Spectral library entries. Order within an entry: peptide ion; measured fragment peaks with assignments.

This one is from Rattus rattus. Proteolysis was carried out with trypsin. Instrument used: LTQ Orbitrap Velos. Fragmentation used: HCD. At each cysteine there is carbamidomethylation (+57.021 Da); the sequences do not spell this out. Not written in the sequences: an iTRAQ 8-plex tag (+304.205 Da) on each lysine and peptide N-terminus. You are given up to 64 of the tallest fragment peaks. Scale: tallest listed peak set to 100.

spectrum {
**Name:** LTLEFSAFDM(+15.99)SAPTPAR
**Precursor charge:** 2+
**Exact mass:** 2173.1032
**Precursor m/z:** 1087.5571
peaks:
mass 112.087, i 5, annotation immonium R-17
mass 131.082, i 3
mass 139.087, i 6
mass 141.102, i 19
mass 143.100, i 9
mass 145.102, i 9
mass 147.109, i 10
mass 149.116, i 3
mass 155.081, i 4
mass 157.097, i 5
mass 158.093, i 11, annotation y1-17
mass 159.076, i 3
mass 159.104, i 4
mass 161.110, i 5
mass 163.111, i 4
mass 169.097, i 20
mass 169.133, i 4
mass 171.113, i 8
mass 175.119, i 30, annotation y1
mass 181.097, i 9
mass 186.123, i 14
mass 187.144, i 13
mass 197.129, i 5
mass 199.108, i 7
mass 201.184, i 18
mass 203.184, i 10
mass 205.190, i 5
mass 209.093, i 3
mass 215.139, i 10
mass 217.097, i 4
mass 219.194, i 3
mass 229.130, i 11, annotation y2-17
mass 235.108, i 5
mass 243.133, i 6
mass 252.134, i 4
mass 255.146, i 4
mass 263.102, i 4
mass 268.093, i 3
mass 283.176, i 7
mass 288.133, i 5, annotation internal FSA-18
mass 301.158, i 4
mass 304.225, i 13
mass 305.208, i 6, annotation cleaved tag
mass 306.146, i 3, annotation internal FSA
mass 326.183, i 41, annotation y3-17
mass 343.209, i 25, annotation y3
mass 344.206, i 4, annotation y3 13C
mass 346.140, i 9
mass 386.247, i 5
mass 390.298, i 7, annotation a1
mass 418.294, i 23, annotation b1
mass 427.229, i 6, annotation y4-17
mass 429.089, i 16
mass 445.120, i 100
mass 475.311, i 4
mass 480.256, i 3
mass 501.331, i 14, annotation b2-18
mass 519.341, i 5, annotation b2
mass 539.294, i 9
mass 541.312, i 5, annotation y5
mass 612.347, i 13, annotation y6
mass 699.377, i 4, annotation y7
mass 761.468, i 3, annotation b4
mass 782.412, i 6, annotation y8-64
}
Confidence: 99%

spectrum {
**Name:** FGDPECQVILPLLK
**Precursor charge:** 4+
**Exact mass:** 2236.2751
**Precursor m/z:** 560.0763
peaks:
mass 101.071, i 4, annotation immonium Q
mass 133.043, i 10, annotation immonium C(cam)
mass 141.094, i 5
mass 143.101, i 3
mass 145.101, i 4
mass 147.109, i 3
mass 153.106, i 3
mass 158.119, i 2
mass 159.105, i 3
mass 178.065, i 6
mass 182.129, i 2
mass 183.112, i 2
mass 183.149, i 18
mass 199.110, i 3
mass 200.138, i 3
mass 201.184, i 10
mass 203.184, i 5
mass 205.191, i 2
mass 211.144, i 10
mass 213.158, i 3
mass 219.194, i 9
mass 221.195, i 5
mass 223.202, i 2
mass 227.102, i 10
mass 228.134, i 2
mass 271.086, i 2
mass 272.071, i 3
mass 289.096, i 15
mass 296.125, i 3
mass 305.208, i 7, annotation cleaved tag
mass 320.119, i 2
mass 324.231, i 3, annotation internal ILP
mass 361.195, i 3
mass 387.134, i 5, annotation internal PEC
mass 387.771, i 5, annotation y4^2+
mass 388.166, i 6, annotation internal CQV
mass 404.162, i 3
mass 424.284, i 3, annotation a1
mass 425.715, i 5
mass 429.089, i 17
mass 434.224, i 3
mass 445.120, i 100
mass 451.314, i 33, annotation y1
mass 452.278, i 15, annotation b1
mass 497.177, i 3
mass 501.250, i 3, annotation internal CQVI
mass 505.731, i 3
mass 509.301, i 7, annotation b2
mass 515.192, i 8, annotation internal PECQ
mass 564.399, i 29, annotation y2
mass 569.753, i 3
mass 614.262, i 7, annotation internal PECQV
mass 619.296, i 7
mass 623.327, i 3
mass 624.325, i 70, annotation b3
mass 677.479, i 6, annotation y3
mass 727.347, i 4, annotation internal PECQVI
mass 774.536, i 18, annotation y4
mass 840.440, i 2
mass 850.423, i 25, annotation b5
mass 887.618, i 3, annotation y5
mass 1010.449, i 3, annotation b6
mass 1138.509, i 11, annotation b7
mass 1237.559, i 5, annotation b8
}
Confidence: 99%

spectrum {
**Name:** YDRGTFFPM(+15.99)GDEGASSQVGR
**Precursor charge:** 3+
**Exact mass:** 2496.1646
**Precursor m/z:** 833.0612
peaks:
mass 101.071, i 14, annotation immonium Q
mass 112.087, i 14, annotation immonium R-17
mass 141.094, i 10
mass 143.101, i 12
mass 153.102, i 21
mass 158.092, i 23, annotation y1-17
mass 175.119, i 42, annotation y1
mass 181.097, i 23
mass 201.184, i 34
mass 203.183, i 19
mass 205.190, i 11
mass 215.113, i 14, annotation y2-17
mass 216.098, i 18, annotation internal SQ
mass 219.194, i 12
mass 232.140, i 24, annotation y2
mass 245.095, i 15, annotation internal PM(+15.99)
mass 303.129, i 9, annotation internal SSQ
mass 314.182, i 13, annotation y3-17
mass 331.208, i 20, annotation y3
mass 353.146, i 28
mass 370.204, i 12, annotation b3^2+
mass 417.143, i 12, annotation internal PM(+15.99)GD
mass 429.090, i 14
mass 434.252, i 10
mass 435.241, i 21
mass 440.241, i 13
mass 444.598, i 26
mass 444.932, i 30
mass 445.120, i 88
mass 449.238, i 24, annotation b5^2+
mass 459.267, i 11, annotation y4
mass 468.273, i 23, annotation b1
mass 486.761, i 13
mass 500.758, i 10
mass 508.775, i 98
mass 522.774, i 45, annotation b6^2+
mass 546.300, i 27, annotation y5
mass 581.321, i 16
mass 582.310, i 100
mass 583.302, i 49, annotation b2
mass 596.308, i 45, annotation b7^2+
mass 633.331, i 35, annotation y6
mass 644.837, i 11, annotation b8^2+
mass 704.365, i 18, annotation y7
mass 712.342, i 12
mass 761.391, i 83, annotation y8
mass 772.378, i 16
mass 815.395, i 12
mass 859.412, i 22
mass 862.430, i 13
mass 872.425, i 25, annotation y9-18
mass 880.446, i 21, annotation b5-17
mass 890.432, i 90, annotation y9
mass 897.476, i 12, annotation b5
mass 1005.458, i 13, annotation y10
mass 1016.545, i 36, annotation a6
mass 1027.516, i 11, annotation b6-17
mass 1044.548, i 24, annotation b6
mass 1062.478, i 50, annotation y11
mass 1064.986, i 11
mass 1145.516, i 34, annotation y12-64
mass 1163.615, i 49, annotation a7
mass 1191.606, i 29, annotation b7
mass 1242.574, i 31, annotation y13-64
}
Confidence: 99%

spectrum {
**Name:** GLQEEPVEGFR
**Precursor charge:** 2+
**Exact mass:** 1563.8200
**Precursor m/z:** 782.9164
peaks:
mass 101.071, i 26, annotation immonium Q
mass 102.055, i 16, annotation immonium E
mass 112.087, i 16, annotation immonium R-17
mass 130.098, i 6
mass 139.087, i 6
mass 141.094, i 16
mass 143.100, i 11
mass 143.118, i 18
mass 145.101, i 11
mass 147.108, i 9
mass 158.092, i 52, annotation y1-17
mass 159.104, i 12
mass 161.111, i 9
mass 163.111, i 9
mass 169.134, i 100
mass 171.113, i 9
mass 175.119, i 75, annotation y1
mass 177.102, i 42
mass 181.097, i 8
mass 187.071, i 11
mass 190.097, i 16
mass 195.077, i 7
mass 197.129, i 47
mass 199.107, i 6
mass 201.184, i 46
mass 203.184, i 28
mass 205.097, i 10
mass 205.190, i 13
mass 209.091, i 11
mass 213.087, i 6
mass 219.194, i 7
mass 225.124, i 6
mass 227.103, i 12
mass 229.136, i 18
mass 240.098, i 15
mass 241.082, i 28
mass 242.150, i 9
mass 257.132, i 12
mass 258.108, i 22
mass 259.092, i 11
mass 280.165, i 7
mass 286.139, i 10, annotation internal VEG
mass 299.172, i 8
mass 305.161, i 17, annotation y2-17
mass 308.160, i 7, annotation internal EPV-18
mass 326.171, i 19, annotation internal EPV
mass 352.114, i 9
mass 362.183, i 12, annotation y3-17
mass 362.231, i 76, annotation b1
mass 369.140, i 10
mass 379.209, i 41, annotation y3
mass 383.192, i 18, annotation internal PVEG
mass 385.192, i 7
mass 403.160, i 7
mass 445.120, i 31
mass 445.223, i 29
mass 447.320, i 23, annotation a2
mass 475.315, i 22, annotation b2
mass 491.225, i 9, annotation y4-17
mass 502.267, i 7
mass 508.252, i 8, annotation y4
mass 603.374, i 16, annotation b3
mass 704.368, i 21, annotation y6
mass 732.413, i 8, annotation b4
}
Confidence: 99%